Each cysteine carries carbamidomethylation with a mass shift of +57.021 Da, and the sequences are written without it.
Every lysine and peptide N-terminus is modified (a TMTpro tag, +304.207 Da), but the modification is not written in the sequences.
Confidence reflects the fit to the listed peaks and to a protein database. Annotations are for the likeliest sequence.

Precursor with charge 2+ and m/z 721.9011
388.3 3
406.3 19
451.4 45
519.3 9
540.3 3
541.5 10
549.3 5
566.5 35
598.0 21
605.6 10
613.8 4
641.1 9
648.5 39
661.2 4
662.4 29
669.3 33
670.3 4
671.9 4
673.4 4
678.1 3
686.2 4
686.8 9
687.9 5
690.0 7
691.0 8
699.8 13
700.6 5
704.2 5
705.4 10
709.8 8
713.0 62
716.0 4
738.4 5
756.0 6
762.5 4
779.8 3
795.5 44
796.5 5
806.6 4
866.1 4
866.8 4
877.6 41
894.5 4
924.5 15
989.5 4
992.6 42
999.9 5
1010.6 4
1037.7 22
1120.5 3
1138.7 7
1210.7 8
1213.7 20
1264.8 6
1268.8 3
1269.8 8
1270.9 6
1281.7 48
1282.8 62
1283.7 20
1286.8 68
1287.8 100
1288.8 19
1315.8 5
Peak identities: 713.0 = prec-H2O++ | 451.4 = y1 | 795.5 = y5 | 992.6 = b7 | 877.6 = b6 | 648.5 = b3 | 566.5 = y2 | 1037.7 = y7 | 406.3 = b1 | 924.5 = y6 | 705.4 = b4 | 519.3 = y7++ or b2 | 738.4 = y4 | 796.5 = y5 isotope | 762.5 = b5
Putative peptide: TLEGGDDK - very high, 99%
Modified residues: only the fixed ones
Formula: C49[13C]14H105N11[15N]4O22
Calculated monoisotopic mass: 1441.7910 Da
Precursor error: -2.3 ppm
Share of listed intensity explained: 38%
Backbone bonds with an ion: 7 of 7
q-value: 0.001
Organism: Streptomyces venezuelae
Neutral mass: 1441.788 Da
Residues whose order the peaks leave open: none

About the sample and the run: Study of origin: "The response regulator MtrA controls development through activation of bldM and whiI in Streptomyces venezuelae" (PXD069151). Taxon: Streptomyces venezuelae. Recorded for this sample: strain: NRRL B-65442; material: mycelium from agar colonies; time: 5 days; mixed channels: wild type and mtrA deletion, each on MYM agar and R2YE agar; genome: NZ_CP018074.1. Digestion: trypsin. For these measurements the instrument was Orbitrap Eclipse and fragmentation was done by CID. Fragment masses are of low resolution, good to about 0.5 m/z.